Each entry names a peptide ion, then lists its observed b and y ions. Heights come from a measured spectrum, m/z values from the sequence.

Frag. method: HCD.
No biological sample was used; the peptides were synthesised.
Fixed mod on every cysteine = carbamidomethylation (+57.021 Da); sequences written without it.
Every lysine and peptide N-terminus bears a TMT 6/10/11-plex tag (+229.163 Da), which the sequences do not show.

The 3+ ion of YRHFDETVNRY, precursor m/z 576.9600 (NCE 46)
182.081 / 13 (y1)
275.171 / 15 (b2^2)
338.182 / 8 (y2)
343.700 / 10 (b3^2)
393.234 / 31 (b1)
417.235 / 8 (b4^2)
452.225 / 12 (y3)
474.748 / 100 (b5^2)
539.269 / 36 (b6^2)
549.335 / 17 (b2)
551.294 / 11 (y4)
589.793 / 17 (b7^2)
652.341 / 25 (y5)
696.349 / 6 (b9^2)
781.384 / 32 (y6)
833.462 / 3 (b4)
896.411 / 16 (y7)
948.489 / 10 (b5)
1043.479 / 13 (y8)
1077.531 / 4 (b6)
1180.538 / 7 (y9)

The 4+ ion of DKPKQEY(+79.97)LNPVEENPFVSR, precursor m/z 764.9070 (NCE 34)
175.119 / 4 (y1)
262.151 / 5 (y2)
303.174 / 7 (y5^2)
345.197 / 9 (b1)
351.731 / 5 (b2^2)
360.195 / 1 (y6^2)
361.219 / 4 (y3)
386.260 / 1 (b4^3)
428.946 / 2 (b5^3)
471.960 / 9 (b6^3)
508.288 / 5 (y4)
552.970 / 13 (b7^3)
578.886 / 3 (b4^2)
587.299 / 10 (y10^2)
590.665 / 9 (b8^3)
605.341 / 34 (y5)
628.679 / 100 (b9^3)
642.916 / 2 (b5^2)
661.030 / 21 (b10^3)
694.053 / 11 (b11^3)
702.455 / 2 (b2)
707.437 / 5 (b6^2)
719.383 / 13 (y6)
737.067 / 9 (b12^3)
780.081 / 4 (b13^3)
818.096 / 2 (b14^3)
828.952 / 5 (b7^2)
848.426 / 15 (y7)
850.447 / 1 (b15^3)
885.494 / 5 (b8^2)
942.515 / 28 (b9^2)
961.503 / 2 (b18^3)
977.469 / 30 (y8)
1040.576 / 2 (b11^2)
1076.537 / 3 (y9)
1173.590 / 6 (y10)

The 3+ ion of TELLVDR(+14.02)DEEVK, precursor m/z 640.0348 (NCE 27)
331.218 / 5 (b1)
376.276 / 18 (y1)
460.260 / 12 (b2)
475.344 / 14 (y2)
509.790 / 100 (y6^2)
535.824 / 10 (b7^2)
567.304 / 9 (y7^2)
593.337 / 42 (b8^2)
604.387 / 20 (y3)
616.838 / 6 (y8^2)
657.859 / 43 (b9^2)
673.380 / 8 (y9^2)
686.429 / 13 (b4)
722.380 / 27 (b10^2)
729.922 / 19 (y10^2)
733.429 / 17 (y4)
771.914 / 9 (b11^2)
785.497 / 9 (b5)
794.443 / 12 (y11^2)
848.456 / 6 (y5)
900.524 / 31 (b6)

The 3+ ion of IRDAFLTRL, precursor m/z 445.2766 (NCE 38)
132.102 / 8 (y1)
195.129 / 1 (y3^2)
250.181 / 31 (b2^2)
288.203 / 7 (y2)
307.695 / 94 (b3^2)
325.205 / 2 (y5^2)
343.213 / 18 (b4^2)
343.254 / 22 (b1)
389.251 / 100 (y3)
416.748 / 49 (b5^2)
473.290 / 36 (b6^2)
496.288 / 9 (y8^2)
499.355 / 2 (b2)
502.335 / 74 (y4)
523.813 / 27 (b7^2)
649.403 / 32 (y5)
685.419 / 3 (b4)
720.440 / 25 (y6)
832.488 / 8 (b5)
835.467 / 11 (y7)
945.572 / 3 (b6)